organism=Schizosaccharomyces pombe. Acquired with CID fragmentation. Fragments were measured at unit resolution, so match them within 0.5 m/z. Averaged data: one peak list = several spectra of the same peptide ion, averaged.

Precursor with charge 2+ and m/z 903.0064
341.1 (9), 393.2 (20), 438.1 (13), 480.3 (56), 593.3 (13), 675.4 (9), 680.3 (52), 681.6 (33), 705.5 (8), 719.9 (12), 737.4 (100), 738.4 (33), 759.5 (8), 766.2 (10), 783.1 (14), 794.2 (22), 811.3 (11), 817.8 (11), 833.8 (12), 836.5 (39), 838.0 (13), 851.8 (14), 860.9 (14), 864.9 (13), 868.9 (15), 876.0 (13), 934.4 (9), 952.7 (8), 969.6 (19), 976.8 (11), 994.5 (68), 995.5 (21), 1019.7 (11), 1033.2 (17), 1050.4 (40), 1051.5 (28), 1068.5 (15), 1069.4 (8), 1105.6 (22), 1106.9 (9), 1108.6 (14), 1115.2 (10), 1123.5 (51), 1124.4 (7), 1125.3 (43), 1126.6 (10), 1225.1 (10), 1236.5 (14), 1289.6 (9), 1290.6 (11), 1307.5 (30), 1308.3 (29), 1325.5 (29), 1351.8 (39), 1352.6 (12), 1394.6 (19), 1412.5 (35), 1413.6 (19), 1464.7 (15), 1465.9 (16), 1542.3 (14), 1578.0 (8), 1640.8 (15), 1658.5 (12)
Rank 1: NLLLDIEGTVGSISFVK
Assignment confidence: 99%
PTMs: none
Elemental formula: C82H137N19O26
Share of listed intensity explained: 65%
Protein's organism: Schizosaccharomyces pombe
Order taken from the database: N1-L2, G8-T9, F15-K17
Peak identities: 341.1 [b(3)], 393.2 [y(3)], 480.3 [y(4)], 593.3 [y(5)], 680.3 [y(6)], 737.4 [y(7)], 738.4 [y(7) isotope], 794.2 [b(7)-NH3], 811.3 [b(7)], 836.5 [y(8)], 969.6 [b(9)], 994.5 [y(10)], 995.5 [y(10) isotope], 1050.4 [b(10)-H2O], 1068.5 [b(10)], 1069.4 [b(10) isotope], 1105.6 [y(11)-H2O], 1108.6 [b(11)-NH3], 1123.5 [y(11)], 1124.4 [y(11) isotope], 1125.3 [b(11)], 1236.5 [y(12)], 1325.5 [b(13)], 1351.8 [y(13)], 1394.6 [b(14)-H2O], 1412.5 [b(14)], 1413.6 [b(14) isotope], 1464.7 [y(14)], 1578.0 [y(15)], 1640.8 [b(16)-H2O]